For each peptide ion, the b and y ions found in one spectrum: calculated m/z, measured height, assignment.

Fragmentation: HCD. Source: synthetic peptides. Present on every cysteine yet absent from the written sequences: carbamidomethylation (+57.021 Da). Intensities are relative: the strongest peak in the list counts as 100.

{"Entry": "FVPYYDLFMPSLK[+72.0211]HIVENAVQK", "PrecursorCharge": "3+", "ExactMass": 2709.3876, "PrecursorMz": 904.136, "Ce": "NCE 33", "peak_mz": [147.113, 247.144, 275.171, 280.164, 344.197, 374.240, 445.277, 519.291, 559.320, 619.349, 675.891, 688.362, 719.407, 767.933, 787.431, 833.453, 900.515, 906.987, 963.529, 1021.043, 1037.574, 1102.575, 1184.106, 1232.633, 1237.690, 1350.774, 1437.806, 1534.859, 1665.899, 1812.968], "intensity": [29, 30, 48, 12, 4, 21, 14, 11, 23, 4, 6, 32, 5, 98, 59, 32, 36, 16, 16, 17, 60, 10, 8, 4, 30, 9, 9, 100, 16, 7], "ann": ["y_1", "b_2", "y_2", "y_5 2+", "b_3", "y_3", "y_4", "y_9 2+", "y_5", "y_10 2+", "y_11 2+", "y_6", "y_12 2+", "y_13 2+", "y_7", "y_14 2+", "y_8", "y_15 2+", "y_16 2+", "y_17 2+", "y_9", "y_18 2+", "y_19 2+", "y_20 2+", "y_10", "y_11", "y_12", "y_13", "y_14", "y_15"]}

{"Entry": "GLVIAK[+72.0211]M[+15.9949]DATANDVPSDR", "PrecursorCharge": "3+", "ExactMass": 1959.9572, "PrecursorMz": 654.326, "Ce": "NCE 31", "peak_mz": [171.113, 175.119, 237.619, 270.181, 290.146, 377.178, 383.265, 401.231, 454.302, 474.231, 523.249, 544.786, 573.299, 688.326, 801.454, 802.369, 916.481, 974.454, 987.518, 1088.566], "intensity": [9, 100, 3, 13, 1, 1, 5, 3, 4, 67, 2, 1, 8, 10, 1, 7, 1, 12, 1, 1], "ann": ["b_2", "y_1", "y_4 2+", "b_3", "y_2", "y_3", "b_4", "b_7 2+", "b_5", "y_4", "y_10 2+", "b_10 2+", "y_5", "y_6", "b_7", "y_7", "b_8", "y_9", "b_9", "b_10"]}

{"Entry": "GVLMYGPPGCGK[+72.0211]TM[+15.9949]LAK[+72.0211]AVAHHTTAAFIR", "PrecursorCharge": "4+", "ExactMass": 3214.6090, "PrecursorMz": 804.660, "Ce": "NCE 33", "peak_mz": [157.097, 175.119, 270.181, 288.203, 401.222, 458.754, 506.309, 527.283, 562.802, 564.285, 577.346, 612.336, 621.307, 647.854, 678.393, 747.912, 779.441, 783.431, 839.973, 884.784, 904.110, 913.491, 916.500, 964.015, 1053.559, 1092.583, 1124.596, 1294.702], "intensity": [36, 27, 100, 7, 10, 9, 6, 23, 7, 7, 5, 9, 7, 17, 14, 24, 36, 31, 17, 92, 43, 10, 42, 9, 29, 20, 24, 12], "ann": ["b_2", "y_1", "b_3", "y_2", "b_4", "y_8 2+", "y_4", "y_9 2+", "y_10 2+", "b_5", "y_5", "y_11 2+", "b_6", "y_12 2+", "y_6", "y_13 2+", "y_7", "y_14 2+", "y_15 2+", "y_24 3+", "b_25 3+", "y_16 2+", "y_8", "y_17 2+", "y_9", "y_19 2+", "y_10", "y_12"]}

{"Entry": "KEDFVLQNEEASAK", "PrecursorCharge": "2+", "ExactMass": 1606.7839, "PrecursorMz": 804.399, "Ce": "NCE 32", "peak_mz": [147.113, 218.150, 258.145, 305.182, 373.172, 376.219, 505.262, 520.240, 552.272, 618.317, 619.309, 634.304, 731.346, 732.393, 748.347, 860.451, 876.406, 989.490, 1088.558, 1103.537, 1235.627, 1350.654], "intensity": [61, 11, 35, 18, 100, 19, 17, 18, 4, 3, 15, 8, 7, 3, 16, 2, 41, 55, 18, 4, 7, 3], "ann": ["y_1", "y_2", "b_2", "y_3", "b_3", "y_4", "y_5", "b_4", "b_9 2+", "y_11 2+", "b_5", "y_6", "b_13 2+", "b_6", "y_7", "b_7", "y_8", "y_9", "y_10", "b_9", "y_11", "y_12"]}

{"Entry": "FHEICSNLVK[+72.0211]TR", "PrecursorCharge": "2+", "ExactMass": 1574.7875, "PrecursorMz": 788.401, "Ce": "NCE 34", "peak_mz": [175.119, 276.167, 285.135, 414.177, 476.283, 527.261, 575.351, 688.435, 802.478, 889.510], "intensity": [10, 6, 100, 68, 11, 7, 6, 6, 8, 23], "ann": ["y_1", "y_2", "b_2", "b_3", "y_3", "b_4", "y_4", "y_5", "y_6", "y_7"]}

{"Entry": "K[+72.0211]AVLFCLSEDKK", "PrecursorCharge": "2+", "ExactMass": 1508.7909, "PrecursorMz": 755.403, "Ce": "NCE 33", "peak_mz": [147.113, 272.160, 275.208, 371.229, 390.235, 484.313, 606.309, 631.381, 682.350, 719.393], "intensity": [20, 57, 13, 100, 9, 7, 16, 5, 5, 14], "ann": ["y_1", "b_2", "y_2", "b_3", "y_3", "b_4", "y_5", "b_5", "b_11 2+", "y_6"]}

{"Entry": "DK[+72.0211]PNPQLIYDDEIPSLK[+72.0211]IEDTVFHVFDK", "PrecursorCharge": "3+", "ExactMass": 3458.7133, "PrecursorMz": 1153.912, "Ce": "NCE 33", "peak_mz": [147.113, 262.140, 316.150, 409.208, 645.336, 792.404, 923.983, 1107.547, 1236.589, 1349.674, 1549.790, 1846.958], "intensity": [100, 31, 60, 35, 33, 67, 62, 40, 39, 41, 42, 51], "ann": ["y_1", "y_2", "b_2", "y_3", "y_5", "y_6", "y_15 2+", "y_9", "y_10", "y_11", "y_12", "y_15"]}

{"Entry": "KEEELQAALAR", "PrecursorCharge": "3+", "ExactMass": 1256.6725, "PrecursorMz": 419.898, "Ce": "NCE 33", "peak_mz": [175.119, 180.124, 215.642, 246.156, 258.145, 359.240, 387.187, 430.277, 501.314, 516.230, 629.314], "intensity": [66, 3, 1, 49, 17, 66, 11, 78, 100, 36, 27], "ann": ["y_1", "y_3 2+", "y_4 2+", "y_2", "b_2", "y_3", "b_3", "y_4", "y_5", "b_4", "b_5"]}